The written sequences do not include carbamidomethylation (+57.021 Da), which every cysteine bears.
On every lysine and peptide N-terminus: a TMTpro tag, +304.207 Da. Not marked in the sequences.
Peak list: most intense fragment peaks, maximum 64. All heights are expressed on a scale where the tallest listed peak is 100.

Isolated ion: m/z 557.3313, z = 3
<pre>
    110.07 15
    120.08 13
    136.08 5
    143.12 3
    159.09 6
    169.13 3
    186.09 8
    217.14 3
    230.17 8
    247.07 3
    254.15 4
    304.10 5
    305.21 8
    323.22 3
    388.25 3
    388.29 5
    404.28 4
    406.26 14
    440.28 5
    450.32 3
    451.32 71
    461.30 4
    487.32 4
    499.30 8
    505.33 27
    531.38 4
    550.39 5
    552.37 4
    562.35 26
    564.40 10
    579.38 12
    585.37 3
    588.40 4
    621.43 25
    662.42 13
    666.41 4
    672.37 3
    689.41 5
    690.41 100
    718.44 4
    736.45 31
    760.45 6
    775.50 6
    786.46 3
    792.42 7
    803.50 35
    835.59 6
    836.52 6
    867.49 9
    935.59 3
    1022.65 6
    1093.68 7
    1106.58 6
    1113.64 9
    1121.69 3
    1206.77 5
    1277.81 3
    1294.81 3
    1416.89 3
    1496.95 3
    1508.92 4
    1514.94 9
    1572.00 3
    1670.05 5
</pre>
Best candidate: TVGQLMDGLK - confident, 99%
PTMs: only the fixed ones; Elemental formula: C61[13C]14H130N14[15N]4O21S; Calculated mass: 1668.9730 Da; Mass error: -0.5 ppm; Intensity explained: 64%; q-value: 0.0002; Protein match: Autotaxin (Enpp2, Q64610); Species: Rattus norvegicus
Peak annotations:
<pre>
    110.07 15 n/a
    120.08 13 n/a
    136.08 5 n/a
    143.12 3 n/a
    159.09 6 n/a
    169.13 3 n/a
    186.09 8 internal GQ
    217.14 3 n/a
    230.17 8 n/a
    247.07 3 internal MD
    254.15 4 n/a
    304.10 5 internal MDG
    305.21 8 cleaved tag
    323.22 3 n/a
    388.25 3 n/a
    388.29 5 n/a
    404.28 4 n/a
    406.26 14 b1
    440.28 5 n/a
    450.32 3 n/a
    451.32 71 y1
    461.30 4 n/a
    487.32 4 b2-H2O
    499.30 8 n/a
    505.33 27 b2
    531.38 4 n/a
    550.39 5 n/a
    552.37 4 n/a
    562.35 26 b3
    564.40 10 y2
    579.38 12 n/a
    585.37 3 n/a
    588.40 4 n/a
    621.43 25 y3
    662.42 13 a4
    666.41 4 n/a
    672.37 3 n/a
    689.41 5 n/a
    690.41 100 b4
    718.44 4 y4-H2O
    736.45 31 y4
    760.45 6 n/a
    775.50 6 a5
    786.46 3 b5-NH3
    792.42 7 n/a
    803.50 35 b5
    835.59 6 n/a
    836.52 6 n/a
    867.49 9 y5
    935.59 3 n/a
    1022.65 6 n/a
    1093.68 7 n/a
    1106.58 6 b8
    1113.64 9 n/a
    1121.69 3 n/a
    1206.77 5 n/a
    1277.81 3 n/a
    1294.81 3 n/a
    1416.89 3 n/a
    1496.95 3 n/a
    1508.92 4 n/a
    1514.94 9 n/a
    1572.00 3 n/a
    1670.05 5 n/a
</pre>

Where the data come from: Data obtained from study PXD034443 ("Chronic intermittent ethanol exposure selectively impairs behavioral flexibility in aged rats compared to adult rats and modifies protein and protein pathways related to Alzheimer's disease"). In terms of species, the sample is from Rattus norvegicus. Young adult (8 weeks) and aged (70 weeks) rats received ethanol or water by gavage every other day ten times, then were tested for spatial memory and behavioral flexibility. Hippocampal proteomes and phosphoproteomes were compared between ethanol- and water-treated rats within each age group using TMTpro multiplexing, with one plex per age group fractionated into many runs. Conditions of this sample: material: hippocampus; time: young adult (8 weeks old at start); tmt mix: ethanol gavage and water gavage rats; fraction: 11. The proteins were cleaved with trypsin. Run on Q Exactive HF.